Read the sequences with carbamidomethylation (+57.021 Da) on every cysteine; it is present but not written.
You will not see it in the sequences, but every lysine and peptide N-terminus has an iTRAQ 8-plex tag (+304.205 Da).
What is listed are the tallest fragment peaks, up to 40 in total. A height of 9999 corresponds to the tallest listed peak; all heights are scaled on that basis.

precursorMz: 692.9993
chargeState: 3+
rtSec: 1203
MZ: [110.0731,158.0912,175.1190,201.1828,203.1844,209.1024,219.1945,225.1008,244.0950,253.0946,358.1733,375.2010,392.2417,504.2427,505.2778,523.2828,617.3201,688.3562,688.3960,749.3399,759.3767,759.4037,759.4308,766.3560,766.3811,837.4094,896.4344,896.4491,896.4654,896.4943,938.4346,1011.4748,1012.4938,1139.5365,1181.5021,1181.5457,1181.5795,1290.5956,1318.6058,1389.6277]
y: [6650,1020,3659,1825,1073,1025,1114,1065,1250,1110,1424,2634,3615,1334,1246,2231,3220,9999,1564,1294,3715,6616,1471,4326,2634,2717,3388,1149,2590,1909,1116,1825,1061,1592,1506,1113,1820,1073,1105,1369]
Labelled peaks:
y1 +R: 175.1190
y3 +AE: 375.2010
y4 +E: 504.2427
y5 +L: 617.3201
y6 +A: 688.3562
y7 +A: 759.4037
y8 +H: 896.4654
y9 +D: 1011.4748
y10 +Q: 1139.5365
b1 +S: 392.2417
b2 +M: 523.2828
b4 +QD: 766.3811
b5 +A: 837.4094
b8 +TQD: 1181.5457
b9 +H: 1318.6058
b10 +A: 1389.6277
y1-NH3: 158.0912
y3-NH3: 358.1733
b2-H2O: 505.2778
b4-NH3: 749.3399
int HA: 209.1024
int DH-CO: 225.1008
int QD: 244.0950
int DH: 253.0946
imm H: 110.0731
Proposed peptide: SMQDATQDHAALEAER
How sure: 99%
Other possibilities: -
Chemical formula: C77[13C]7H137N26[15N]O32S | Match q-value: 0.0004 | Organism: Felis catus | Order taken from the database: Q3-D4, A14-E15

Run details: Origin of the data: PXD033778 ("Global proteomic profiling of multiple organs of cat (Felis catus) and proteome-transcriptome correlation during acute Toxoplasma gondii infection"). Species of origin: Felis catus. Experimental condition: time: 7 days post-infection. Proteolytic enzyme: trypsin. What were the spectra measured on? TripleTOF 5600.